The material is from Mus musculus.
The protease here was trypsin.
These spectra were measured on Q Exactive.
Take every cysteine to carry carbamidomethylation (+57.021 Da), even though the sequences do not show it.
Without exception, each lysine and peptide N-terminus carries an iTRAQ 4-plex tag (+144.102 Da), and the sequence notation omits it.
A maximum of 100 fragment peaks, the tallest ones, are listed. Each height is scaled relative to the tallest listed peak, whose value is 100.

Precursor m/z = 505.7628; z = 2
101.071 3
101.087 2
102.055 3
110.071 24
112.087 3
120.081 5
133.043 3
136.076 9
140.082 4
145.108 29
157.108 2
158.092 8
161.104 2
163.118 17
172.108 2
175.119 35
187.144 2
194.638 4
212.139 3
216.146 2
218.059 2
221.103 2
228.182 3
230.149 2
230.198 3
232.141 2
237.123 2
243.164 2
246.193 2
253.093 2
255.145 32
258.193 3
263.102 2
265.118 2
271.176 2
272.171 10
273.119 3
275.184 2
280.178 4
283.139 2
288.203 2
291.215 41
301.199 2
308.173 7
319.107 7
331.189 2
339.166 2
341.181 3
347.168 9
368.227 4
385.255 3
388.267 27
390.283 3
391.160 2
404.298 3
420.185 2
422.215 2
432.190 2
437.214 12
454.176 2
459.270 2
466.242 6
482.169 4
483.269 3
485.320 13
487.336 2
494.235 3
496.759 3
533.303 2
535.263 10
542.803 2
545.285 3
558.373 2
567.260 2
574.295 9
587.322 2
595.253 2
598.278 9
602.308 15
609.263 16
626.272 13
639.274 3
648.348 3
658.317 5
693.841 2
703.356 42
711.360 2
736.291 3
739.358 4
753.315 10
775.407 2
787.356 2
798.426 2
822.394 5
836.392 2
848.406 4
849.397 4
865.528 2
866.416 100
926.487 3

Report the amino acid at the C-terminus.
Arginine, R.

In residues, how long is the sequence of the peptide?
7 residues long.

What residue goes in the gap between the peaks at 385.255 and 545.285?
The spacing comes out at 160.030. That corresponds to cysteine (C) with carbamidomethylation, residue mass 160.031.

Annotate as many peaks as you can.
175.119 [y_1+], 272.171 [y_2+], 385.255 [y_3+], 545.285 [y_4+], 602.308 [y_5+], 703.356 [y_6+], 308.173 [b_1+], 466.242 [b_3+], 626.272 [b_4+], 739.358 [b_5+], 157.108 [y_1-H2O+], 158.092 [y_1-NH3+], 255.145 [y_2-NH3+], 368.227 [y_3-NH3+], 280.178 [a_1+], 598.278 [a_4+], 711.360 [a_5+], 496.759 [parent-H2O++], 319.107 [int(TGC)], 432.190 [int(TGCL)], 112.087 [immonium R-NH3], 133.043 [immonium C(cam)], 136.076 [immonium Y], 145.108 [intact tag]

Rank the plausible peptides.
YTGCLPR (99%)

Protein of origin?
Sperm microtubule inner protein 6 (SPMIP6, Q2MH31), residues 122 to 128.